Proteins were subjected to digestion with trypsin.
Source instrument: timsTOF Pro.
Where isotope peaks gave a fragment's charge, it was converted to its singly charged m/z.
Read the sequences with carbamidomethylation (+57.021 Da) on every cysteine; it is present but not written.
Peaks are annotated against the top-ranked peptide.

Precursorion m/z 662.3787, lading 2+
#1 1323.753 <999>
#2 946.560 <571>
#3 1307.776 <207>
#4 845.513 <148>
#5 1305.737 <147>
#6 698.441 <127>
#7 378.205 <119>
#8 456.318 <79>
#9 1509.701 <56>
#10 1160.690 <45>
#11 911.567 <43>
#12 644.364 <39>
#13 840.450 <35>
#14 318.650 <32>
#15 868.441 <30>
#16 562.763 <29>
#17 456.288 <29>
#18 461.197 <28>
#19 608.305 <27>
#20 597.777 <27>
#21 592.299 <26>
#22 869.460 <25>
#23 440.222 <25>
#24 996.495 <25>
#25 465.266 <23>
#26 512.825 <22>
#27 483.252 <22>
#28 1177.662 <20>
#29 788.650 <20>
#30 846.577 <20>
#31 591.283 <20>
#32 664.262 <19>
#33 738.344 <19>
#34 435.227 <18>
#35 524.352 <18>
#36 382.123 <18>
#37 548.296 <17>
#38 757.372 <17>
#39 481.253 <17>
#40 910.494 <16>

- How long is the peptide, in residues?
  A total of 10 residues.

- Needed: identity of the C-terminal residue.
  It is lysine (K).

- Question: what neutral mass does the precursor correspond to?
  (m/z − 1.00728) × 2 = 1322.743 Da.

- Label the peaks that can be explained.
  y4 456.318 | y6 +EI 698.441 | y7 +F 845.513 | y8 +T 946.560 | y9 +K[+86.0368] 1160.690 | b2 +YK[+86.0368] 378.205 | b6 868.441 | b7++ +P 483.252 | y8-NH3++ 465.266 | b4-H2O 608.305 | a6 840.450 | p 1323.753 | internal K[+86.0368]TFE 592.299

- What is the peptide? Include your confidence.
  YK[+86.0368]TFEIPVIK
Estimated probability: 0.90

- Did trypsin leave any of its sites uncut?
  None present.

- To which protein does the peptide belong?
  Antiviral innate immune response receptor RIG-I (Rigi, Q6Q899), residues 880 to 889.

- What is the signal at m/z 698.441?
  For m/z 698.441, the assignment is y6: the last 6 residues (EIPVIK), charge 1+.